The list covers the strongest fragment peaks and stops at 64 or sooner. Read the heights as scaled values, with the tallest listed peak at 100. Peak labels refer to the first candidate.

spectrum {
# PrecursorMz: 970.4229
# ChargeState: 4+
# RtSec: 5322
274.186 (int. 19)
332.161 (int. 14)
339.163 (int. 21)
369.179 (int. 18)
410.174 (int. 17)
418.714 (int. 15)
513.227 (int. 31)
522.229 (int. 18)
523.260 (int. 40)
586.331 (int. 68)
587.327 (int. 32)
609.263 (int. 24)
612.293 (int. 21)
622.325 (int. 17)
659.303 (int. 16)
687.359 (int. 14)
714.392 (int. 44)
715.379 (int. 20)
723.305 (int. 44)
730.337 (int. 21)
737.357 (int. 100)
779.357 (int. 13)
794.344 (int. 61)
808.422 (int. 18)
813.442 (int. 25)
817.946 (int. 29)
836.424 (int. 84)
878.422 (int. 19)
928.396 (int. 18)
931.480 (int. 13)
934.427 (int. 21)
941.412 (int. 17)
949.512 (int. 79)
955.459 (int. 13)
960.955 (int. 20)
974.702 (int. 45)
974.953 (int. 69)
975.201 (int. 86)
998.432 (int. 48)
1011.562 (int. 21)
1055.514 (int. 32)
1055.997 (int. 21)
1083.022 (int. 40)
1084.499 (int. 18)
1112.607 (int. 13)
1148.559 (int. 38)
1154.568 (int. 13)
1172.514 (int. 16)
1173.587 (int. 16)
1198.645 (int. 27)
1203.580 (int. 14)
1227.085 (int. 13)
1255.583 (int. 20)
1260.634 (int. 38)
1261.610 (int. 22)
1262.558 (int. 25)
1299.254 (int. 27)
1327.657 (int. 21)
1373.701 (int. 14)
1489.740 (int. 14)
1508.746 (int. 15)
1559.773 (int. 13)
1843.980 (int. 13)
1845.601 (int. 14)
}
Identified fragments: 522.229 y4, 609.263 y5 +S, 723.305 y6 +N, 794.344 y7 +A, 941.412 y8 +F, 998.432 y9 +G, 659.303 y6-CH4SO, 934.427 y9-CH4SO
Assignment: EACPELDYFVVFSSVSCGRGNAGQSNYGFANSAM[Oxidation]ER
Certainty: toss-up
Precursor neutral mass: 3877.662 Da

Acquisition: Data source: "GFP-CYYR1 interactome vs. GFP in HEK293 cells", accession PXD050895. Origin (species): Homo sapiens. The study asks which proteins interact with the previously uncharacterised protein CYYR1. HEK293 cells were transfected with GFP-CYYR1 or GFP alone, and lysates were purified on GFP-Trap resin and compared by label-free quantitative proteomics, with five biological replicates per condition. The protein sample was treated with trypsin for digestion. The measurements used Q Exactive HF-X as the mass spectrometer and HCD for fragmentation.